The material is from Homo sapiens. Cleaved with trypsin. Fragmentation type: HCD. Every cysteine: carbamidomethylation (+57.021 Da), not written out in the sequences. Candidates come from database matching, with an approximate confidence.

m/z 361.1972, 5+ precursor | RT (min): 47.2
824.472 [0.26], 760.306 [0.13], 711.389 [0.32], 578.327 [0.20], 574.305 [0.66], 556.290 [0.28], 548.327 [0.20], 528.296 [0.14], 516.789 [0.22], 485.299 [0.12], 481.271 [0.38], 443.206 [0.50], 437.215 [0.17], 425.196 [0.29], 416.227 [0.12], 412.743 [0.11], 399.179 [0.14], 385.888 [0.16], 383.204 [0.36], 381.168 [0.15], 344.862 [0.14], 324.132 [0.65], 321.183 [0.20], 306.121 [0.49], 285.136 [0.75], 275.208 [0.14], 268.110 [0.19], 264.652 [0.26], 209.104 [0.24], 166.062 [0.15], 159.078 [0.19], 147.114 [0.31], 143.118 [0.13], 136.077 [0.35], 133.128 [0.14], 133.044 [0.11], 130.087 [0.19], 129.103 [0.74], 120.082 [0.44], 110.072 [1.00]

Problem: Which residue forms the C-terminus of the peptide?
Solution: Lysine, symbol K.

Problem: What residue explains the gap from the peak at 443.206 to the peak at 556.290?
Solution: Delta = 113.084; match: leucine or isoleucine (L/I) (residue mass 113.084).

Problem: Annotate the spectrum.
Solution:
  147.114 y1
  275.208 y2
  548.327 y4
  711.389 y5
  824.472 y6
  412.743 y6++
  481.271 y7++
  321.183 y7+++
  516.789 y8++
  344.862 y8+++
  574.305 y9++
  383.204 y9+++
  416.227 y10+++
  285.136 b2
  443.206 b4
  556.290 b5
  129.103 y1-H2O
  130.087 y1-NH3
  425.196 b4-H2O
  528.296 a5
  159.078 internal-TG
  209.104 internal-AH
  324.132 internal-DAH
  437.215 internal-DAHL
  110.072 Imm-H
  120.082 Imm-F
  133.044 Imm-C(cam)
  136.077 Imm-Y

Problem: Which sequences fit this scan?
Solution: FHTGLVDAHLYCLKK (0.99)

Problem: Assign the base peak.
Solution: You are looking at Imm-H at m/z 110.072, which corresponds to the immonium ion of histidine.